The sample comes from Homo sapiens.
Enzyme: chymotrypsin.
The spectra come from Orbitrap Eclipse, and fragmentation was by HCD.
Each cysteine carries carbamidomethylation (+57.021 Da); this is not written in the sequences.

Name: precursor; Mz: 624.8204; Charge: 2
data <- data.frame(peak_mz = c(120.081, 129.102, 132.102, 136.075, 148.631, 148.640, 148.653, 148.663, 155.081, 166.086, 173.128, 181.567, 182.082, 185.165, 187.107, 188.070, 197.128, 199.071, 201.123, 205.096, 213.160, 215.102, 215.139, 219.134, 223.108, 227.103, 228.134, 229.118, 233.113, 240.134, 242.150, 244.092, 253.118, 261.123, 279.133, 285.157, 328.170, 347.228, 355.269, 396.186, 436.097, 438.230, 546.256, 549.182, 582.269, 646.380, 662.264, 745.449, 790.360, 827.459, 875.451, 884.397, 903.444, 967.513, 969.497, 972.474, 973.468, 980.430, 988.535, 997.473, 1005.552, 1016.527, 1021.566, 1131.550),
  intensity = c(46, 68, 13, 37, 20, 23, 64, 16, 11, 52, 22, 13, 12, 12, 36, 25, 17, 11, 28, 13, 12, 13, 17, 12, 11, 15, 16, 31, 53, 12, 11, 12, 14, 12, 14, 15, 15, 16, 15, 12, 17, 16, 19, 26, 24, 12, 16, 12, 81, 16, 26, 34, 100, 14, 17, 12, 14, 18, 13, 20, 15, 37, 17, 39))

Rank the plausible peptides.
1) KLICCDILDV 99%

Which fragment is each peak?
903.444 [b7]; 790.360 [b6]; 233.113 [y2]; 1131.550 [b9]; 1016.527 [b8]; 875.451 [a7]; 549.182 [internal-ICCD]; 436.097 [internal-CCD]; 355.269 [b3]; 215.102 [y2-H2O]; 988.535 [a8]

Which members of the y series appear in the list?
y2.

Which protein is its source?
14-3-3 protein epsilon (YWHAE, P62258), residues 94 to 103.